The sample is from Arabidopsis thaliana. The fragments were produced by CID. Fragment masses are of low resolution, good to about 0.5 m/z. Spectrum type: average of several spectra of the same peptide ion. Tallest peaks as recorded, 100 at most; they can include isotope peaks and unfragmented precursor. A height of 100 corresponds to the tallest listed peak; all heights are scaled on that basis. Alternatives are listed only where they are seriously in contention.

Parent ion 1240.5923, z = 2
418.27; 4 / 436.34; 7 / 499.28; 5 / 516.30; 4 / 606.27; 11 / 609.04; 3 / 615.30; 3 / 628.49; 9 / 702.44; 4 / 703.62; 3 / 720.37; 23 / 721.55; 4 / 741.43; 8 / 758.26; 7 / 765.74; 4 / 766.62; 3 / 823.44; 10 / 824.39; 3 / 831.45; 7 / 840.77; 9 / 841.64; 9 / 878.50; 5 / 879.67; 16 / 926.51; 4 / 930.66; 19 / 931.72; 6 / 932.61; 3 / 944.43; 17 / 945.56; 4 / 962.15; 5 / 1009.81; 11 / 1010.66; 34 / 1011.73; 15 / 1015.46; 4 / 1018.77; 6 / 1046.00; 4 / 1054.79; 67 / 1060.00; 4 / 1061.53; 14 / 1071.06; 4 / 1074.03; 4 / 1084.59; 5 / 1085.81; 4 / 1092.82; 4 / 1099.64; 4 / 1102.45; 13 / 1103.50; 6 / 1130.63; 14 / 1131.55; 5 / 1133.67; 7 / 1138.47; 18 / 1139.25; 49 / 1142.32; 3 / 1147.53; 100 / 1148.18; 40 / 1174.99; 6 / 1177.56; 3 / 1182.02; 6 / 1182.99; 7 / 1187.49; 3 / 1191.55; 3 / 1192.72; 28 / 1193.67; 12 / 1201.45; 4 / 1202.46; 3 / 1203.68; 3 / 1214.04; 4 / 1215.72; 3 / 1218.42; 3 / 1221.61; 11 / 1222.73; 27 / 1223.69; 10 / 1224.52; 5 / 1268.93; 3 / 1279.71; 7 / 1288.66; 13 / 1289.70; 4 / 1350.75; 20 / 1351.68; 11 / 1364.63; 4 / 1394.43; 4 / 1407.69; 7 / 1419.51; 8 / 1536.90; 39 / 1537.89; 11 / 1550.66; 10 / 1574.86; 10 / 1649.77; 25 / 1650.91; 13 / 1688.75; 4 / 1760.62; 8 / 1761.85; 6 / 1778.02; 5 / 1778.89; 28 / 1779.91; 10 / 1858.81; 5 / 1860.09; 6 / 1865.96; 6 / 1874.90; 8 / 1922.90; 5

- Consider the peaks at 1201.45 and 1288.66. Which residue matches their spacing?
  The residue mass of serine (S) is 87.03, which matches the gap of 87.21.

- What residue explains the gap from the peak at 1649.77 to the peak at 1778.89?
  A residue mass of 129.04, that of glutamate (E), matches the observed gap of 129.12.

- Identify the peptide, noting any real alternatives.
  [+304.2054]-MGINPIMMSAGELESGNAGEPA (0.99)

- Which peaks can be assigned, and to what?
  {"436.34": "b1", "606.27": "b3", "615.30": "y7", "720.37": "b4", "721.55": "b4 13C", "831.45": "y9", "926.51": "y10-H2O", "930.66": "b6", "931.72": "b6 13C", "944.43": "y10", "945.56": "y10 13C", "1061.53": "b7", "1130.63": "y12", "1131.55": "y12 13C", "1192.72": "b8", "1193.67": "b8 13C", "1201.45": "y13", "1202.46": "y13 13C", "1279.71": "b9", "1288.66": "y14", "1289.70": "y14 13C", "1350.75": "b10", "1351.68": "b10 13C", "1407.69": "b11", "1419.51": "y15", "1536.90": "b12", "1537.89": "b12 13C", "1550.66": "y16", "1649.77": "b13", "1650.91": "b13 13C", "1760.62": "y18", "1778.89": "b14", "1779.91": "b14 13C", "1865.96": "b15", "1874.90": "y19", "1922.90": "b16"}

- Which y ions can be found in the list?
  y7, y9, y10, y12, y13, y14, y15, y16, y18 and y19.

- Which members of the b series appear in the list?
  b1, b3, b4, b6, b7, b8, b9, b10, b11, b12, b13, b14, b15 and b16.